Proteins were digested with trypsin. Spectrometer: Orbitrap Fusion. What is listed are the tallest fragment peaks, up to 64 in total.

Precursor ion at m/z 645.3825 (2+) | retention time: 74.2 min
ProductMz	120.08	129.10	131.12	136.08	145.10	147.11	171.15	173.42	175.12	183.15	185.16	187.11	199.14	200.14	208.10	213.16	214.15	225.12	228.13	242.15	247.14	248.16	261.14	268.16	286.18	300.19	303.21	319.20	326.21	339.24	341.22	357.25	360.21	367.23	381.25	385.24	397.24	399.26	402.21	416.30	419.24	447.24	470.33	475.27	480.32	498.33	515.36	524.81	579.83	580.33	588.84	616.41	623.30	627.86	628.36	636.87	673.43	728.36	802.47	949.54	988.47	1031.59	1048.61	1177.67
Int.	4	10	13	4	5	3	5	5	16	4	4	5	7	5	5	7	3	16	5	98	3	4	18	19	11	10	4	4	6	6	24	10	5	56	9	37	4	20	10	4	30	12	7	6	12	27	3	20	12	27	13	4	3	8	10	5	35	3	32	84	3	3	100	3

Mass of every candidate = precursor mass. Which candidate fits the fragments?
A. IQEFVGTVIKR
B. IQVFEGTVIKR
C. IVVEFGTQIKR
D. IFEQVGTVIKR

Final answer: B, IQVFEGTVIKR. Number of matched b and y ions: 10 for A, 14 for B, 5 for C and 7 for D.

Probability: 99%
Peaks accounted for:
imm(F) 120.08
y1 175.12
internal VI-CO 185.16
internal QV-CO 200.14
internal VI 213.16
a2 214.15
b2-NH3 225.12
internal QV 228.13
b2 242.15
internal VF 247.14
y5-NH3 2+ 300.19
y2 303.21
b3 341.22
y3 416.30
y8 2+ 475.27
y4 515.36
y9 2+ 524.81
y10-H2O 2+ 579.83
y10-NH3 2+ 580.33
y10 2+ 588.84
y5 616.41
p-NH3 2+ 636.87
y6 673.43
y7 802.47
y8 949.54
y9-NH3 1031.59
y9 1048.61